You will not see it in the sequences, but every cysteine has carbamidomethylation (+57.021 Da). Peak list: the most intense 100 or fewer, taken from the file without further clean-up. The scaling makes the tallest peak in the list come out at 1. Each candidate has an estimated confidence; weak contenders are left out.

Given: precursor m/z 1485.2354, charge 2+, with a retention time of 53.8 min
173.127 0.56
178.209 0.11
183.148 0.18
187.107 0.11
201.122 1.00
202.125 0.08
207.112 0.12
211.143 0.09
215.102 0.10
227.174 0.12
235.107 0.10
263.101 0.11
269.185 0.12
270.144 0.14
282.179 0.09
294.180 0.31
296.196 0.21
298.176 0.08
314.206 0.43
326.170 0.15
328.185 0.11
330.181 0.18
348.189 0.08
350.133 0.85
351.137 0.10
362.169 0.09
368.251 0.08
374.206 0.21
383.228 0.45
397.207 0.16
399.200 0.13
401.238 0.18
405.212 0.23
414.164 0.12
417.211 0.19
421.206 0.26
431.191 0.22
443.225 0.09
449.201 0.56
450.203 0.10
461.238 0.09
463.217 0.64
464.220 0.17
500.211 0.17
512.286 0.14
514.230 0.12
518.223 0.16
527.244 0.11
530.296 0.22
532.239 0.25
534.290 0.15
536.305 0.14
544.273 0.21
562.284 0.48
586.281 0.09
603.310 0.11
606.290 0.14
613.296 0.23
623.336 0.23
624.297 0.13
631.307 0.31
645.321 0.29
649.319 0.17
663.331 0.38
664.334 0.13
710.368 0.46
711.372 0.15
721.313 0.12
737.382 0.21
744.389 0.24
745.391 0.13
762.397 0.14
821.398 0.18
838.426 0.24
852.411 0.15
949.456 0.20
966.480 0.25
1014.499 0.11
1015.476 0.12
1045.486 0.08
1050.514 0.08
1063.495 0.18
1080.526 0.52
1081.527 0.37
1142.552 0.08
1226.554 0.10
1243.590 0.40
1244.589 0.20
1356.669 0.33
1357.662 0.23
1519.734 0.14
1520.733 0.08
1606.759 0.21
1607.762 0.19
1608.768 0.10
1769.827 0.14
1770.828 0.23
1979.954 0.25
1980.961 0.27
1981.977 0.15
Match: SIISFDVIDPIYSYLYNQQSSLEFK
Certainty: near certain
Alternatives: none
Formula: C139H205N29O43; Precursor mass error: -6.2 ppm; Bonds covered: 18 of 24; Protein match: Uncharacterized protein (Fjoh_0278, A5FNA1); Location: 17-41; Protein's organism: Flavobacterium johnsoniae; Observed mass: 2968.456 Da; Stretches of unproven order: S1-I2, F5-D6, I8-D9, P10-I11, L22-E23, F24-K25
Fragment assignments:
173.127,a2
183.148,int(PI-CO)
187.107,int(DV-CO)
201.122,b2
202.125,b2 iso1
207.112,int(SF-CO)
211.143,int(PI)
215.102,int(DV)
227.174,int(II)
235.107,int(SF)
263.101,int(FD)
294.180,y2
296.196,b3-H2O
314.206,b3
326.170,int(IDP)
328.185,int(DVI)
330.181,int(ISF-H2O)
348.189,int(ISF)
350.133,int(SFD)
351.137,int(SFD) iso1
362.169,int(FDV)
374.206,int(PIY)
383.228,b4-H2O
401.238,b4
405.212,y3-H2O
414.164,int(YSY)
449.201,int(SFDV)
450.203,int(SFDV) iso1
461.238,int(PIYS)
463.217,int(ISFD)
464.220,int(ISFD) iso1
527.244,int(IYSY)
530.296,b5-H2O
536.305,y4
623.336,y5
624.297,int(PIYSY)
645.321,b6-H2O
663.331,b6
664.334,b6 iso1
710.368,y6
711.372,y6 iso1
737.382,int(PIYSYL)
744.389,b7-H2O
745.391,b7-H2O iso1
762.397,b7
821.398,y7-NH3
838.426,y7
949.456,y8-NH3
966.480,y8
1063.495,y9-NH3
1080.526,y9
1081.527,y9 iso1
1226.554,y10-NH3
1243.590,y10
1244.589,y10 iso1
1356.669,y11
1357.662,y11 iso1
1519.734,y12
1520.733,y12 iso1
1606.759,y13
1607.762,y13 iso1
1608.768,y13 iso2
1769.827,y14
1770.828,y14 iso1
1979.954,y16
1980.961,y16 iso1
1981.977,y16 iso2

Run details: Sample species: Flavobacterium johnsoniae UW101. Experimental condition: strain: UW101; material: soluble fraction; extract: SDS-PAGE gel bands, trypsin digest. Proteolysis: trypsin. Spectrometer: Orbitrap Fusion Lumos.